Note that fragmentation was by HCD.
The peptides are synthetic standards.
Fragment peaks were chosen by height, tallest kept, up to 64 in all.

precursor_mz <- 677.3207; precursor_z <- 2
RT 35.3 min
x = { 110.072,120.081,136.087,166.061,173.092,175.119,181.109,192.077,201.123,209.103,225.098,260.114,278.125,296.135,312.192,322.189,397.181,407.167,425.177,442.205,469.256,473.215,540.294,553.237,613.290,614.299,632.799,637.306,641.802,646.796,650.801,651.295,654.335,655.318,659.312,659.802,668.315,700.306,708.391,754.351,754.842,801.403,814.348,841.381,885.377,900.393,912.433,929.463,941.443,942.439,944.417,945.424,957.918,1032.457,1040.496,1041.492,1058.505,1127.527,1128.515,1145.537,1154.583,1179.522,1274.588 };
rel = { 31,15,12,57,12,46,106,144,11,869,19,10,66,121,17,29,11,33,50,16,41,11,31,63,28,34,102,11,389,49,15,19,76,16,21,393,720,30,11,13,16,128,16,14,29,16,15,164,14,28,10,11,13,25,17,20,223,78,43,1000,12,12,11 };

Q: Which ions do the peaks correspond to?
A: 175.119 = y1, 322.189 = y2, 469.256 = y3, 540.294 = y4, 654.335 = y5, 801.403 = y6, 929.463 = y7, 1058.505 = y8, 1145.537 = y9, 641.802 = y10 2+, 209.103 = b2, 296.135 = b3, 425.177 = b4, 553.237 = b5, 700.306 = b6, 814.348 = b7, 885.377 = b8, 1032.457 = b9, 1179.522 = b10, 637.306 = y5-NH3, 912.433 = y7-NH3, 1040.496 = y8-H2O, 1127.527 = y9-H2O, 1128.515 = y9-NH3, 632.799 = y10-H2O 2+, 278.125 = b3-H2O, 407.167 = b4-H2O, 181.109 = a2, 397.181 = a4, 668.315 = precursor-H2O 2+, 225.098 = int(HS), 110.072 = H immonium, 120.081 = F immonium, 1041.492 = y8-H2O isotope

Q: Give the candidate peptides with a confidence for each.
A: AHSEQFNAFFR - 99%

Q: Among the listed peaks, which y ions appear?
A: y1, y2, y3, y4, y5, y6, y7, y8, y9 and y10.